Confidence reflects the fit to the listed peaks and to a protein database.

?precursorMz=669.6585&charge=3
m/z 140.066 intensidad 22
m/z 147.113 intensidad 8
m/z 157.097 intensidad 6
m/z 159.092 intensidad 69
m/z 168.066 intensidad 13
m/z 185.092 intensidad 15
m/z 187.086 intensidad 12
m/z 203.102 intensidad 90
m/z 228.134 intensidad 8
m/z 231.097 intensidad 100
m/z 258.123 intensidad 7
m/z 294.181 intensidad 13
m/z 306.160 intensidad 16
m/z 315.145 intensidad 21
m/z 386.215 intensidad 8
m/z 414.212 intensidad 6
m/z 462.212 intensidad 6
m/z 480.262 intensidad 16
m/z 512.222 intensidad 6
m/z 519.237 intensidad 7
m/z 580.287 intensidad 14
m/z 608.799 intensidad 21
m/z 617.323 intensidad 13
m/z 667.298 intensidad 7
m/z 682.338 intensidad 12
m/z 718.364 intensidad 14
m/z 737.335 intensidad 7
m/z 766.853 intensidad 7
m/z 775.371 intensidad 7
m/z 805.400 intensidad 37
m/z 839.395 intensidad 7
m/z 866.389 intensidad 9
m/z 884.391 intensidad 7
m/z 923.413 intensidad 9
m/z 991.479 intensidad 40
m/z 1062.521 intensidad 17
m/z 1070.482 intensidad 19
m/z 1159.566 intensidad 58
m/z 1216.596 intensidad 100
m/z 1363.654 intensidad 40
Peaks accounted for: 147.113 [y1+ +K]; 294.181 [y2+ +F]; 480.262 [y3+ +W]; 617.323 [y4+ +H]; 718.364 [y5+ +T]; 805.400 [y6+ +S]; 991.479 [y7+ +W]; 1062.521 [y8+ +A]; 1159.566 [y9+ +P]; 580.287 [y9++]; 1216.596 [y10+ +G]; 608.799 [y10++]; 1363.654 [y11+ +F]; 682.338 [y11++]; 775.371 [y12++ +W]; 839.395 [y14++ +GA]; 231.097 [b2+ +TE]; 766.853 [y12-NH3++]; 203.102 [a2+]; 157.097 [int. VG]; 228.134 [int. VGA]; 258.123 [int. AW]; 315.145 [int. GAW]; 414.212 [int. VGAW]; 462.212 [int. GAWF]; 512.222 [int. WSTH]; 159.092 [immonium W]
ID: TEVGAWFGPAWSTHWFK [very strong]
Backbone bonds with an ion: 14 of 16; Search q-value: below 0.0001; Species: Sordaria macrospora; Residues whose order the peaks leave open: T1-E2, G4-A5

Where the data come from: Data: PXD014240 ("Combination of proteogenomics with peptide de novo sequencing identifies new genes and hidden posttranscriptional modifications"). The sample under study is from Sordaria macrospora. Sample conditions: strain: R19027 (wild type); genotype: wild type; genome: PRJNA391581; material: mycelium; time: 7 days; medium: BMM liquid medium; method: trypsin digestion, pH 8. Digestion enzyme: trypsin.